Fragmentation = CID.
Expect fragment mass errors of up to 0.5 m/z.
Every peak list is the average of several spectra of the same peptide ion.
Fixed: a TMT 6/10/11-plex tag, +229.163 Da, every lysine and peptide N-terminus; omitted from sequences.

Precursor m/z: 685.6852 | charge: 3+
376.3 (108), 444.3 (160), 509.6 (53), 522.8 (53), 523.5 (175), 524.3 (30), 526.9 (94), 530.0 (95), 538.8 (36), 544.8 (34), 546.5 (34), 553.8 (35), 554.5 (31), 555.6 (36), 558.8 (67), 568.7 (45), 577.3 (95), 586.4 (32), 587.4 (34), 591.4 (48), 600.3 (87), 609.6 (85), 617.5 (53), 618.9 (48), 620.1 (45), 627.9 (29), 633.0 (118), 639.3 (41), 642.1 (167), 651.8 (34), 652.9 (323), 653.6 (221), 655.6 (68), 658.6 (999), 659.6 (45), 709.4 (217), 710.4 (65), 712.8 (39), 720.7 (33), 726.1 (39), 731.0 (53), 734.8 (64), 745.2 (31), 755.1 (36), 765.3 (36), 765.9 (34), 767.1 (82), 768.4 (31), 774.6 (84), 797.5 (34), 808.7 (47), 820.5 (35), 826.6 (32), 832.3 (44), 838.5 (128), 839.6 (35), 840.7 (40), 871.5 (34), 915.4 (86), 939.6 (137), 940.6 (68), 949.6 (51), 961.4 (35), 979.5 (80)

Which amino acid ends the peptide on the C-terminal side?
K = lysine.

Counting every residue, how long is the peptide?
The peptide has 13 residues.

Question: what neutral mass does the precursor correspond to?
In daltons, 2054.034, from (m/z − 1.00728) × 3.

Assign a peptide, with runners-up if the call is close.
1. VDM[+15.9949]PGSFHTEWFK (99%)

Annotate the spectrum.
709.4 [y3] | 523.5 [y2] | 444.3 [b2] | 939.6 [y5] | 838.5 [y4] | 376.3 [y1] | 530.0 [y6-H2O 2+] | 600.3 [b9-H2O 2+] | 609.6 [b9 2+] | 767.1 [b11 2+] | 979.5 [b7] | 940.6 [y5 M+1] | 558.8 [b8 2+] | 710.4 [y3 M+1] | 591.4 [b3] | 832.3 [b6] | 538.8 [y6 2+] | 839.6 [y4 M+1] | 524.3 [y2 M+1]